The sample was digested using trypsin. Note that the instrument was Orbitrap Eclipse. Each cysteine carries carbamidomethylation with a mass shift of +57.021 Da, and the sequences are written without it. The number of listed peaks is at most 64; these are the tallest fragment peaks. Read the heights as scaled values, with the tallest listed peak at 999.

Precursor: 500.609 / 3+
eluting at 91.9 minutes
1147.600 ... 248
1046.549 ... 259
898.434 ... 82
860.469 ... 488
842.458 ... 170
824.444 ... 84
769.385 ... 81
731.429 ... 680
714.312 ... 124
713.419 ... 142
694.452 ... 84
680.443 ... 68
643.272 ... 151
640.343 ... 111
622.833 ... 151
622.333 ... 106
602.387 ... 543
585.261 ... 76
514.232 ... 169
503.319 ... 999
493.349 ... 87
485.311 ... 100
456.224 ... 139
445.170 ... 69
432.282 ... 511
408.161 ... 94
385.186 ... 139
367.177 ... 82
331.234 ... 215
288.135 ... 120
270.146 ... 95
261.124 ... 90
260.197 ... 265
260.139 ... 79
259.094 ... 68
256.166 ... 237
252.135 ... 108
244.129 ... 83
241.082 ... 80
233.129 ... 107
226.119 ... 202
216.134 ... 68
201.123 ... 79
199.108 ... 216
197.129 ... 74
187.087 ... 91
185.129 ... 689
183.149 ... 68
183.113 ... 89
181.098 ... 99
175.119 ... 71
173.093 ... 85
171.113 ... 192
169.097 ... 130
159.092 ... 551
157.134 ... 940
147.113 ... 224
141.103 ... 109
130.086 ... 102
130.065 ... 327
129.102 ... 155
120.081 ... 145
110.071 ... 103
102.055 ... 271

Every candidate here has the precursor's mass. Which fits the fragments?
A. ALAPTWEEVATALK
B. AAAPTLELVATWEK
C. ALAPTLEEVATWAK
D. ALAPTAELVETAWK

A

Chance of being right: 0.99
Fragment ions: 503.319 [y_5], 157.134 [a_2], 185.129 [b_2], 731.429 [y_7], 159.092 [imm(W)], 602.387 [y_6], 432.282 [y_4], 860.469 [y_8], 102.055 [imm(E)], 260.197 [y_2], 1046.549 [y_9], 1147.600 [y_10], 256.166 [b_3], 147.113 [y_1], 199.108 [int(PT)], 331.234 [y_3], 226.119 [int(ATA-H2O)], 171.113 [int(VA)], 842.458 [y_8-H2O], 514.232 [int(PTWE)], 129.102 [y_1-H2O], 622.833 [y_11(2+)], 643.272 [int(PTWEE)], 713.419 [y_7-H2O], 385.186 [int(PTW)], 456.224 [int(APTW)], 169.097 [int(AP)], 288.135 [int(TW)], 640.343 [b_6], 141.103 [int(AP-CO)], 252.135 [int(APT-H2O)], 622.333 [b_6-H2O], 130.086 [y_1-NH3], 485.311 [y_5-H2O], 181.098 [int(PT-H2O)], 270.146 [int(APT)], 173.093 [int(AT)], 244.129 [int(ATA)], 898.434 [b_8], 367.177 [int(PTW-H2O)], 769.385 [b_7], 241.082 [int(EE-H2O)], 260.139 [int(TW-CO)], 445.170 [int(WEE)], 259.094 [int(EE)]